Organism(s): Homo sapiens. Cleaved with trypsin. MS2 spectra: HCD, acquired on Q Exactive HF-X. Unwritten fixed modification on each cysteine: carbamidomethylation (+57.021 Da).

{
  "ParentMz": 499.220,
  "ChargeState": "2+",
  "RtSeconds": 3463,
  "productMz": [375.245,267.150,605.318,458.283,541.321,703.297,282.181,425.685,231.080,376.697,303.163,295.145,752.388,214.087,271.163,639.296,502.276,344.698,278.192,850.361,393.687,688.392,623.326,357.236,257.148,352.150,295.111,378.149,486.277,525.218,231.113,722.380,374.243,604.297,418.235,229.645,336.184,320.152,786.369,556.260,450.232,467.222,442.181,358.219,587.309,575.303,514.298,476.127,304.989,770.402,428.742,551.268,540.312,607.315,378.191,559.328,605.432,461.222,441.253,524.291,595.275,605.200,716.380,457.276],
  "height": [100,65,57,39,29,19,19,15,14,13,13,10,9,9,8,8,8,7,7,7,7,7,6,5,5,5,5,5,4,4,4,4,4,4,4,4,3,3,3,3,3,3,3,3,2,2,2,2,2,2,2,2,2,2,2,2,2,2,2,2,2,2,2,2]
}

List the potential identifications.
FFM[Oxidation]T[Phospho]PPR[Label:13C(6)]
Posterior probability: 99%
Not ruled out: none

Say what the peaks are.
- 278.192: y2
- 375.245: y3
- 556.260: y4
- 703.297: y5
- 352.150: y5(2+)
- 850.361: y6
- 425.685: y6(2+)
- 295.145: b2
- 442.181: b3
- 357.236: y3-H2O
- 358.219: y3-NH3
- 458.283: y4-H3PO4
- 229.645: y4-H3PO4(2+)
- 605.318: y5-H3PO4
- 639.296: y5-CH4SO
- 303.163: y5-H3PO4(2+)
- 320.152: y5-CH4SO(2+)
- 752.388: y6-H3PO4
- 786.369: y6-CH4SO
- 376.697: y6-H3PO4(2+)
- 393.687: y6-CH4SO(2+)
- 525.218: b4-H3PO4
- 267.150: a2
- 450.232: precursor-H3PO4(2+)
- 467.222: precursor-CH4SO(2+)
- 295.111: internal FM[Oxidation]
- 476.127: internal FM[Oxidation]T[Phospho]

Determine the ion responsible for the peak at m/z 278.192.
m/z 278.192 is y2: the last 2 residues (PR), charge 1+.

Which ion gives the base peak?
You are looking at y3 at m/z 375.245, which corresponds to the last 3 residues (PPR), charge 1+.

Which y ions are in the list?
y2, y3, y4, y5 and y6.

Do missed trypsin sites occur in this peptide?
None.